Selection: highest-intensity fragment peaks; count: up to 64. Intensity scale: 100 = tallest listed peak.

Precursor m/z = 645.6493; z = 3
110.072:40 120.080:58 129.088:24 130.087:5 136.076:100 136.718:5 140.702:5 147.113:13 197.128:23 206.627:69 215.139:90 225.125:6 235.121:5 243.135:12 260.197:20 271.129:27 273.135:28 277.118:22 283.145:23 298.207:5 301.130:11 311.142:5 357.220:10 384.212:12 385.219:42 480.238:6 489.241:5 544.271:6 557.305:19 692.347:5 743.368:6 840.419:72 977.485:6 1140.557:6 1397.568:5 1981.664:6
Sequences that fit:
- EIYFEIYHPGEPTPSR | 90%
Mods: none
Elemental formula: C90H127N21O27
Calculated mass: 1933.9210 Da
Explained intensity: 65%
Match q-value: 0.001
Species: Pyrococcus furiosus
Precursor neutral mass: 1933.926 Da
Stretches of unproven order: E1-I2, Y3-I6, G10-E11, P12-R16
Fragment annotation: {"H immonium": 110.07, "F immonium": 120.08, "Y immonium": 136.08, "a2": 215.14, "b2-H2O": 225.13, "HP internal": 235.12, "b2": 243.14, "YH-CO internal": 273.14, "FE internal": 277.12, "YF-CO internal": 283.15, "YH internal": 301.13, "YF internal": 311.14, "y9-H2O++": 480.24, "y9++": 489.24, "y5": 557.31, "y7": 743.37, "y8": 840.42, "y9": 977.49, "y10": 1140.56}

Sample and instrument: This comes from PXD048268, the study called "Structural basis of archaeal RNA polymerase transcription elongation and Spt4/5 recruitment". Biological source: Pyrococcus furiosus. Recorded for this sample: material: His-tag affinity eluate from cell lysate; genotype: His-tagged rpoD (RNA polymerase subunit D); treatment: pulldown bait: His-tagged RNA polymerase; time: 12 hours growth; medium: half-strength SME with yeast extract, peptone, pyruvate; setting: 95 °C, anaerobic. Proteins were cut into peptides with trypsin. Spectra from Q Exactive HF.